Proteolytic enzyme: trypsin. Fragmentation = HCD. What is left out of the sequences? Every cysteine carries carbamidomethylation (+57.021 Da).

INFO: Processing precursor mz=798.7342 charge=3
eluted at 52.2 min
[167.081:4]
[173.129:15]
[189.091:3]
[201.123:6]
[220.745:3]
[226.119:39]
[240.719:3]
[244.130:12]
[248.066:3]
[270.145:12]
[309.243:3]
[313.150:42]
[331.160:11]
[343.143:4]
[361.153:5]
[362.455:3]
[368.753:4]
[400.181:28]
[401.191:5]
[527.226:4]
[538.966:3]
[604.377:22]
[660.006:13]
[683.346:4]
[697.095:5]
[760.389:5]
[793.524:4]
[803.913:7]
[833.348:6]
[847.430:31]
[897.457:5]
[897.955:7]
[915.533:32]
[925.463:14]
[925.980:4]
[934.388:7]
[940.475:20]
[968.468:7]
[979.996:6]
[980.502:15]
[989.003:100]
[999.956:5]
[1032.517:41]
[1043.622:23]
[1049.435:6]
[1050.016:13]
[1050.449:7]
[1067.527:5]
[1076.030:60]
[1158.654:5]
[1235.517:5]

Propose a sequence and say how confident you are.
(carb)-SISSPSVSSETMDKPVDLSTRK, probability 0.99

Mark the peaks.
{"internal IS-CO": 173.129, "internal IS": 201.123, "b2-H2O": 226.119, "b2": 244.130, "b3-H2O": 313.150, "b3": 331.160, "b4-H2O": 400.181, "y5": 604.377, "b7-H2O": 683.346, "y13++": 760.389, "y14++": 803.913, "y15++": 847.430, "y8": 915.533, "y17++": 940.475, "y18-H2O++": 979.996, "y18-NH3++": 980.502, "y18++": 989.003, "y19++": 1032.517, "y9": 1043.622, "y20-NH3++": 1067.527, "y20++": 1076.030, "y10": 1158.654}

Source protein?
E3 SUMO-protein ligase RanBP2 (RANBP2, P49792), residues 2802 to 2823.

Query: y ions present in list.
y5, y8, y9, y10, y13, y14, y15, y17, y18, y19 and y20.

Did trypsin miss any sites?
Uncut after R21; total 1.